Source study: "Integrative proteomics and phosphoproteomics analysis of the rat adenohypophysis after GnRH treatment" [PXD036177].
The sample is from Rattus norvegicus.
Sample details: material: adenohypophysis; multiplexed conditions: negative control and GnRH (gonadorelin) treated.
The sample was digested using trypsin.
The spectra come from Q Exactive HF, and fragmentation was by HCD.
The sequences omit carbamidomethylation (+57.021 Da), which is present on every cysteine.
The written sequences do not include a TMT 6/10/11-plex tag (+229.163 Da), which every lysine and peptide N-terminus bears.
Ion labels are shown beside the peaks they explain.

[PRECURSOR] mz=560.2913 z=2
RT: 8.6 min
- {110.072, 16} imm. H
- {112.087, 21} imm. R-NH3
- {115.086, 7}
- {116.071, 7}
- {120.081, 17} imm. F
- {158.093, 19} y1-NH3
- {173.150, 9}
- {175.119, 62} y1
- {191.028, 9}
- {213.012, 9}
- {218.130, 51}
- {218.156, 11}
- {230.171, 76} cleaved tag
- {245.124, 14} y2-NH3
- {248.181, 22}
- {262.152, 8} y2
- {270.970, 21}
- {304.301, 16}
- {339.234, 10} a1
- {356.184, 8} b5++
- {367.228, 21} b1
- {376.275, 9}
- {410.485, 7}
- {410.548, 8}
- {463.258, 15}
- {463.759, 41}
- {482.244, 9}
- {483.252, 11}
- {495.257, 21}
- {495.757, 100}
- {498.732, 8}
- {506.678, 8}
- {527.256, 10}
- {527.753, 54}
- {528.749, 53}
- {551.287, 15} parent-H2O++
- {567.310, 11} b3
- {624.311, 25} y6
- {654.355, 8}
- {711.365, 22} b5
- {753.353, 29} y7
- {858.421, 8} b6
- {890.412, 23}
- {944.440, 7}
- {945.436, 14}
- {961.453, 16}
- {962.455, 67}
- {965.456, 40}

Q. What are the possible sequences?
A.
* HEASGFSR (very high)

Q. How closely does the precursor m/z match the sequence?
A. The m/z calculates to 560.2909, so the error is +0.8 ppm.

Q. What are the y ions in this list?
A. y1, y2, y6 and y7.